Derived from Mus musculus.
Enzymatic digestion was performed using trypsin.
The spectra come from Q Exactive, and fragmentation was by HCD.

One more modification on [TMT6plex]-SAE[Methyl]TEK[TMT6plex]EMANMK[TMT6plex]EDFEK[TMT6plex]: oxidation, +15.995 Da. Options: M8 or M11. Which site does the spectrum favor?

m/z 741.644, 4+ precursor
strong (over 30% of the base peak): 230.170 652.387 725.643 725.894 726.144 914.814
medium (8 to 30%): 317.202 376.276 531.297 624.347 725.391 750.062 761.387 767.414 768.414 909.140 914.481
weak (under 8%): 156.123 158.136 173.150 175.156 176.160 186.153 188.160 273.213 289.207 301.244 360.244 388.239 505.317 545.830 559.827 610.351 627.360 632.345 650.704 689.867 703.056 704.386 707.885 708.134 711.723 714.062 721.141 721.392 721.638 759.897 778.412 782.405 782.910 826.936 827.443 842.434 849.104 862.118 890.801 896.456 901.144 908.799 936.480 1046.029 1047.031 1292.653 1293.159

The modification must be on M11, not on M8, to fit b(8)^2 at 689.867, b(9)^2 at 725.391 and b(10)^2 at 782.405. Localized to M11: [TMT6plex]-SAE[Methyl]TEK[TMT6plex]EMANM[Oxidation]K[TMT6plex]EDFEK[TMT6plex].

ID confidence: 0.90
Fragment annotation:
m/z 725.894: precursor-64^4 M+1
m/z 726.144: precursor-64^4 M+2
m/z 230.170: cleaved tag
m/z 725.643: precursor-64^4
m/z 652.387: y(3)
m/z 376.276: y(1)
m/z 624.347: b(7)^2
m/z 725.391: b(9)^2
m/z 317.202: b(1)
m/z 531.297: b(3)
m/z 767.414: y(4)
m/z 761.387: b(5)
m/z 388.239: b(2)
m/z 689.867: b(8)^2
m/z 896.456: y(5)
m/z 559.827: b(6)^2
m/z 782.910: b(10)^2 M+1
m/z 505.317: y(2)
m/z 782.405: b(10)^2
m/z 627.360: y(6)^2
m/z 632.345: b(4)
m/z 360.244: a(2)
m/z 289.207: a(1)